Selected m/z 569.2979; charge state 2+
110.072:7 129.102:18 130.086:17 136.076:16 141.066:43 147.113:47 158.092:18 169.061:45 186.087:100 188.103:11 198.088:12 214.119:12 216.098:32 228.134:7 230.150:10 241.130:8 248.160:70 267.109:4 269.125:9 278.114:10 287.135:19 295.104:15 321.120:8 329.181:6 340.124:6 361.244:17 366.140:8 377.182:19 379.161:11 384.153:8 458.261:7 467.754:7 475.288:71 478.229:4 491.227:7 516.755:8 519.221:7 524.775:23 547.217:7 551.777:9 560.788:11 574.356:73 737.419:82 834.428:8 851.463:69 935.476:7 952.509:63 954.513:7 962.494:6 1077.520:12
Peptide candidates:
1. ANTNYVNITK	99%
Modifications: none | Error: -1.2 ppm | Explained intensity: 87% | Protein's organism: Mus musculus | Order taken from the database: A1-N2
Fragment ions: 147.113 y1, 248.160 y2, 361.244 y3, 475.288 y4, 574.356 y5, 737.419 y6, 851.463 y7, 952.509 y8, 186.087 b2, 287.135 b3, 129.102 y1-18, 130.086 y1-17, 230.150 y2-18, 458.261 y4-17, 834.428 y7-17, 935.476 y8-17, 467.754 y8-18(2+), 524.775 y9-18(2+), 169.061 b2-17, 269.125 b3-18, 384.153 b4-17, 547.217 b5-17, 158.092 a2, 560.788 parent-17(2+), 188.103 internal-NT-28, 198.088 internal-NT-18, 214.119 internal-VN, 216.098 internal-NT, 228.134 internal-NI, 278.114 internal-NY, 329.181 internal-NIT, 377.182 internal-NYV, 379.161 internal-TNY, 478.229 internal-TNYV, 491.227 internal-NYVN, 136.076 Y immonium

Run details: This one is from Mus musculus. Conditions of this sample: material: brain. The proteins underwent trypsin digestion. The mass spectrometer was Q Exactive.